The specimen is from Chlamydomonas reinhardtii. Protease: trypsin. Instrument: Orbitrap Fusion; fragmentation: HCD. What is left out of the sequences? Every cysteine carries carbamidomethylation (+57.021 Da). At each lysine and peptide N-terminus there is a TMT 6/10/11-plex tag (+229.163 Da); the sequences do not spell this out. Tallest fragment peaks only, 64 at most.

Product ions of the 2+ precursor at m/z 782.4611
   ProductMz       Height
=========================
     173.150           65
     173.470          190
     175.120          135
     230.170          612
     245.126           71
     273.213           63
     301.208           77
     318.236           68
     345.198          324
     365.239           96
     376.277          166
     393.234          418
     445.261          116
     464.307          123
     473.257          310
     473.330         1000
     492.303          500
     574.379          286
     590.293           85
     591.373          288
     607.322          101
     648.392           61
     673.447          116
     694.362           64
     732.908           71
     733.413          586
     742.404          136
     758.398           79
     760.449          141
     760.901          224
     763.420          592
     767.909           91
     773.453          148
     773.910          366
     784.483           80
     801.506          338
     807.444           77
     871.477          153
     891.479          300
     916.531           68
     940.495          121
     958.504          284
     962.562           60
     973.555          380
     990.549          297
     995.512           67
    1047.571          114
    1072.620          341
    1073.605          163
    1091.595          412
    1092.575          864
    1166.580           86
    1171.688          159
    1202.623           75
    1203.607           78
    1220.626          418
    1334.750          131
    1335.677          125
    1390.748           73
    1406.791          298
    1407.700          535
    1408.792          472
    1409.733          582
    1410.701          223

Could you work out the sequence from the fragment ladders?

The precursor at m/z 782.4611 with charge 2+ has a neutral mass of 1562.908 Da.

y ions, from the C-terminus, starting at water plus a proton (19.018):
y1 376.277: +357.259 = K(+229.16)
y2 473.330: +97.053 = P
y3 574.379: +101.049 = T
y4 673.447: +99.068 = V
y5 801.506: +128.059 = Q
y6 916.531: +115.025 = D
y7 973.555: +57.024 = G
y8 1072.620: +99.065 = V
y9 1171.688: +99.068 = V
From the last y ion to the whole peptide (MH+): 392.23 = Y with the terminal +229.16

b series | from N-terminus | start H+ (1.007):
b1 393.234: +392.227 = Y with the terminal +229.16
b2 492.303: +99.069 = V
b3 591.373: +99.070 = V
b4 648.392: +57.019 = G
b5 763.420: +115.028 = D
b6 891.479: +128.059 = Q
b7 990.549: +99.070 = V
b8 1091.595: +101.046 = T
Beyond the last b ion, up to the whole peptide (MH+, less water): 454.31 = a gap, perhaps K(+229.16) + P

Record: peptide YVVGDQVTPK, matched; mass 1562.907 Da, calculated.

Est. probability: 0.99
Fragment ions:
- 230.170: tag ion
- 365.239: a1
- 376.277: y1
- 393.234: b1
- 464.307: a2
- 473.330: y2
- 492.303: b2
- 574.379: y3
- 591.373: b3
- 648.392: b4
- 673.447: y4
- 763.420: b5
- 773.453: p-H2O^2+
- 784.483: y5-NH3
- 801.506: y5
- 891.479: b6
- 916.531: y6
- 973.555: y7
- 990.549: b7
- 1072.620: y8
- 1091.595: b8
- 1171.688: y9